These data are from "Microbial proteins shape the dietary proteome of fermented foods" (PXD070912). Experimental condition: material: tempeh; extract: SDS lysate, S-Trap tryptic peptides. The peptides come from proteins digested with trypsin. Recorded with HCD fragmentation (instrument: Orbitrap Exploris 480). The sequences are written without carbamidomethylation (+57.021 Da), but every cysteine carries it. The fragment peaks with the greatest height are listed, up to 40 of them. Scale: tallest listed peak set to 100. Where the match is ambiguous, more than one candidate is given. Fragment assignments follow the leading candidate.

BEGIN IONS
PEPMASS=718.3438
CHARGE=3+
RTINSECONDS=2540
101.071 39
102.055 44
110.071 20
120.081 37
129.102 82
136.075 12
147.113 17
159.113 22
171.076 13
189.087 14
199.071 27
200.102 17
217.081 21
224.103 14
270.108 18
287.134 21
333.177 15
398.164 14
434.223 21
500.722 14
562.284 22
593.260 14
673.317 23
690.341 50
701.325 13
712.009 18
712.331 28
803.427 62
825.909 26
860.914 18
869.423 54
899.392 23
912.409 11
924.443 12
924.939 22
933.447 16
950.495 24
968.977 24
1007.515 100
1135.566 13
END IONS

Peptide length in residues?
20 amino acid residues.

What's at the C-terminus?
It is lysine (K).

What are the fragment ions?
{"147.113": "y(1) +K", "333.177": "y(3) +GE", "434.223": "y(4) +T", "562.284": "y(5) +Q", "690.341": "y(6) +Q", "803.427": "y(7) +L", "950.495": "y(8) +F", "1007.515": "y(9) +G", "1135.566": "y(10) +Q", "825.909": "y(15)++", "869.423": "y(16)++ +S", "933.447": "y(17)++ +Q", "968.977": "y(18)++ +A", "217.081": "b(2) +ES", "129.102": "y(1)-H2O", "673.317": "y(6)-NH3", "860.914": "y(16)-NH3++", "924.443": "y(17)-H2O++", "924.939": "y(17)-NH3++", "199.071": "b(2)-H2O", "270.108": "b(3)-H2O", "398.164": "b(4)-H2O", "899.392": "b(9)-H2O", "500.722": "b(10)-H2O++", "593.260": "b(12)-H2O++", "102.055": "a(1)", "189.087": "a(2)", "712.331": "p-H2O+++", "200.102": "internal AQ", "287.134": "internal SAQ", "101.071": "Imm-Q", "120.081": "Imm-F"}

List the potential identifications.
ESAQSGKDNTQGFLQQTGEK (prob. 0.99)